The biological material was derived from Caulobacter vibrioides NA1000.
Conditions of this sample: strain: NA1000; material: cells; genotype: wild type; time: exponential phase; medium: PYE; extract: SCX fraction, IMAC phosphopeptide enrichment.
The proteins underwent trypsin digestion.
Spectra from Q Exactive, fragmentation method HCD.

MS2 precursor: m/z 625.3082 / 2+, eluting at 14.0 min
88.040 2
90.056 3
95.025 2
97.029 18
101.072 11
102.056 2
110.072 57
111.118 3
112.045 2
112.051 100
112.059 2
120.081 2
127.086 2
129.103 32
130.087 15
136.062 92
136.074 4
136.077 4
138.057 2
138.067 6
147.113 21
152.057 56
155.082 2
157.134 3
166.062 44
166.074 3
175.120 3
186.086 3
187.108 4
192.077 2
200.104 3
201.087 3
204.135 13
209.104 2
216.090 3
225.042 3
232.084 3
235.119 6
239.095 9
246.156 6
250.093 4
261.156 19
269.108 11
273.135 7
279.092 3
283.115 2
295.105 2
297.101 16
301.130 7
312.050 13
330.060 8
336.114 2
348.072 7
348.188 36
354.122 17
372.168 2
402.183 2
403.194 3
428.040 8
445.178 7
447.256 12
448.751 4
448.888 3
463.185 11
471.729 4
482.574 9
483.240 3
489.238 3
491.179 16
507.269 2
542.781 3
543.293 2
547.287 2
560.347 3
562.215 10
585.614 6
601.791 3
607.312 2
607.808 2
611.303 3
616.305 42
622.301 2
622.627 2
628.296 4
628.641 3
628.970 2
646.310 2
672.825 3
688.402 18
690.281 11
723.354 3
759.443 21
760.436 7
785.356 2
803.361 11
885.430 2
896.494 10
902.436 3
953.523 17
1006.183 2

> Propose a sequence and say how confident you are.
(fo)-HMGHAGAIVSGGK
Confidence in the match: 0.90
Other candidates: none close

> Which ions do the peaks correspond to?
147.113	y1 +K
204.135	y2 +G
261.156	y3 +G
348.188	y4 +S
447.256	y5 +V
560.347	y6 +I
688.402	y8 +GA
759.443	y9 +A
896.494	y10 +H
448.751	y10^2+
953.523	y11 +G
542.781	y12^2+ +M
166.062	b1 +(fo)-H
297.101	b2 +M
354.122	b3 +G
491.179	b4 +H
562.215	b5 +A
690.281	b7 +GA
803.361	b8 +I
402.183	b8^2+
902.436	b9 +V
129.103	y1-H2O
130.087	y1-NH3
187.108	y2-NH3
279.092	b2-H2O
336.114	b3-H2O
785.356	b8-H2O
138.067	a1
269.108	a2
463.185	a4
616.305	p-H2O^2+
200.104	internal-AGA
209.104	internal-HA
110.072	Imm-H

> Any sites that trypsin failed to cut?
Missed sites: 0.

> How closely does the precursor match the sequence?
By calculation the m/z is 625.3089, which means an error of -1.2 ppm.